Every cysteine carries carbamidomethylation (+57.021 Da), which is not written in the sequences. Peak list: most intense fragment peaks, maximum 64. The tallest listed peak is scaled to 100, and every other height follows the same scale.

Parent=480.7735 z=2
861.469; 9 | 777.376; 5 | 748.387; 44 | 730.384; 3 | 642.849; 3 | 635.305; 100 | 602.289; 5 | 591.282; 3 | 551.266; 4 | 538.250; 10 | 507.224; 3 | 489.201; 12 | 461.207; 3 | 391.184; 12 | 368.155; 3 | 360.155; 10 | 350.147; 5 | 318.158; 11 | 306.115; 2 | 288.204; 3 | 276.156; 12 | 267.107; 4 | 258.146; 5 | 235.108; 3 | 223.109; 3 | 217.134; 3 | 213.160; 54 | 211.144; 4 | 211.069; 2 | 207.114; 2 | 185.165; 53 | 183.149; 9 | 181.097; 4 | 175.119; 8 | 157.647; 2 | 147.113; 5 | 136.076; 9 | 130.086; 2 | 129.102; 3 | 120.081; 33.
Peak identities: [(635.305, "y5"), (213.160, "b2"), (185.165, "a2"), (748.387, "y6"), (120.081, "F immonium"), (391.184, "y3"), (276.156, "y2"), (489.201, "int PFDE"), (318.158, "y5^2"), (538.250, "y4"), (360.155, "int PFD"), (183.149, "int LP-28"), (861.469, "y7"), (147.113, "y1"), (258.146, "y2-18"), (211.144, "int LP"), (129.102, "y1-18"), (730.384, "y6-18"), (130.086, "y1-17")]
Possible sequences:
- VLLPFDEK [0.99]
Modified residues: none
Precursor mass error: -0.3 ppm
Matched intensity: 83%
Taxon: Trichoplusia ni
Precursor neutral mass: 959.532 Da
Order not shown by the fragments: none

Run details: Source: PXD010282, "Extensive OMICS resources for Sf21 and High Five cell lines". Organisms in this study: Spodoptera frugiperda and Trichoplusia ni. Recorded for this sample: strain: High Five; material: cells; extract: tryptic peptides, high pH reversed-phase prefractionated; method: MaxQuant Andromeda peak list, HCD FTMS. The peptides come from proteins digested with trypsin. The peak lists were processed by MaxQuant, which moves fragments of known charge to their 1+ m/z.